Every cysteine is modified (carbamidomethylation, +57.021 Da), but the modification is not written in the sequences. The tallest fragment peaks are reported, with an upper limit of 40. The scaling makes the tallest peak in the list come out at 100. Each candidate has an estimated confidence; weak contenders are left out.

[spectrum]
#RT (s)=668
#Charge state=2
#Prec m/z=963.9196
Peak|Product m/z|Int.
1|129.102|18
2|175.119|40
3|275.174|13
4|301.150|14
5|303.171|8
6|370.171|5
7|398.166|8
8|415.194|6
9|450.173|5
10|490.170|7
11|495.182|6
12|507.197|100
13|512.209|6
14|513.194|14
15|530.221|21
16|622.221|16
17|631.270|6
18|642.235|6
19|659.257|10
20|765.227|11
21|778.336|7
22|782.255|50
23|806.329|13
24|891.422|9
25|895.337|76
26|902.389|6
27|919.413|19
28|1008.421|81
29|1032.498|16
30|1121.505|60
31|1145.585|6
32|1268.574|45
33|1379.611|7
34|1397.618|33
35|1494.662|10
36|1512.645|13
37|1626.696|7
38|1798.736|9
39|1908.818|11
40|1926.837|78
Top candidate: KGDNDEFLLLCDGCDR
Estimated confidence: firm
Close rivals: nothing close
PTMs: only the fixed ones; Molecular formula: C78H123N23O30S2; Mass error: -0.1 ppm; Cleavages seen: 13 of 15; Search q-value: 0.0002
Matched peaks:
| m/z | ion |
|---|---|
| 507.197 | y_4 |
| 1008.421 | y_8 |
| 1926.837 | prec |
| 895.337 | y_7 |
| 1121.505 | y_9 |
| 782.255 | y_6 |
| 1268.574 | y_10 |
| 175.119 | y_1 |
| 1397.618 | y_11 |
| 530.221 | b_5 |
| 919.413 | b_8 |
| 622.221 | y_5 |
| 1032.498 | b_9 |
| 301.150 | b_3 |
| 513.194 | b_5-NH3 |
| 1512.645 | y_12 |
| 806.329 | b_7 |
| 765.227 | y_6-NH3 |
| 659.257 | b_6 |
| 891.422 | a_8 |
| 1798.736 | y_15 |
| 398.166 | b_4-NH3 |
| 778.336 | a_7 |
| 1379.611 | y_11-H2O |
| 1626.696 | y_13 |
| 490.170 | y_4-NH3 |
| 631.270 | a_6 |
| 512.209 | b_5-H2O |
| 642.235 | b_6-NH3 |
| 415.194 | b_4 |
| 1145.585 | b_10 |
| 902.389 | b_8-NH3 |
| 450.173 | y_3 |

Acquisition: Proteolysis was carried out with trypsin. The spectra were recorded on Orbitrap Fusion Lumos.